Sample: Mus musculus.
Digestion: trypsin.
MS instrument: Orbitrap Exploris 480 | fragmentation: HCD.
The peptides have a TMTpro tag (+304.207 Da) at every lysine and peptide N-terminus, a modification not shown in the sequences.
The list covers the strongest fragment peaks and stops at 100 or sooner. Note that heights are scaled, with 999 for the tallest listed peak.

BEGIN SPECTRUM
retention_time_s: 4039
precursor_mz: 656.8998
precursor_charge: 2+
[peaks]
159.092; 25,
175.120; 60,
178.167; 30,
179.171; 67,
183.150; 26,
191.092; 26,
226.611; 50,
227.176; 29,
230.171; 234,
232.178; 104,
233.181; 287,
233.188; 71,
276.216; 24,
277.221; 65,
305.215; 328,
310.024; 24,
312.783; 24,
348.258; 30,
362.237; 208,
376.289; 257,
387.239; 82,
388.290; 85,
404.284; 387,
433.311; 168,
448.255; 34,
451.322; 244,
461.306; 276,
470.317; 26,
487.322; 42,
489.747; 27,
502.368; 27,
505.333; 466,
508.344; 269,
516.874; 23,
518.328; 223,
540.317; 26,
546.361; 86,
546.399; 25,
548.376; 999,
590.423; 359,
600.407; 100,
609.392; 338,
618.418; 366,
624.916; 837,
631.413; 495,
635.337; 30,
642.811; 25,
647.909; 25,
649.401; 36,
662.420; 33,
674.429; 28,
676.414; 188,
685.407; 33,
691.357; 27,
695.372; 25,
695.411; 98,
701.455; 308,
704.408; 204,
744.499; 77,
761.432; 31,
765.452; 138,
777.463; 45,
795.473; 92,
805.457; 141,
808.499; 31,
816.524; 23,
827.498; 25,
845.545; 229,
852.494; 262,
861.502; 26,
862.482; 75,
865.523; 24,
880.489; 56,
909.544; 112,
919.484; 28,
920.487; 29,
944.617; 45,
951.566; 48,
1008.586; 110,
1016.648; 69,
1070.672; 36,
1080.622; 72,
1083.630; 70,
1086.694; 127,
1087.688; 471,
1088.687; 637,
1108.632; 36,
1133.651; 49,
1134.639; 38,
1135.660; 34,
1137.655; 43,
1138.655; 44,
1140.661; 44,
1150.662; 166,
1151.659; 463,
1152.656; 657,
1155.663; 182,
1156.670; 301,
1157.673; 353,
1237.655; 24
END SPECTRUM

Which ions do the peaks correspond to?
y1 451.32
y2 508.34
y3 609.39
y4 795.47
y5 852.49
y6 951.57
b1 362.24
b2 461.31
b3 518.33
b4 704.41
b5 805.46
b6 862.48
y4-H2O 777.46
a2 433.31
a4 676.41
imm W 159.09
whole tag 305.22

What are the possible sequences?
GVGWTGK
How sure: 99%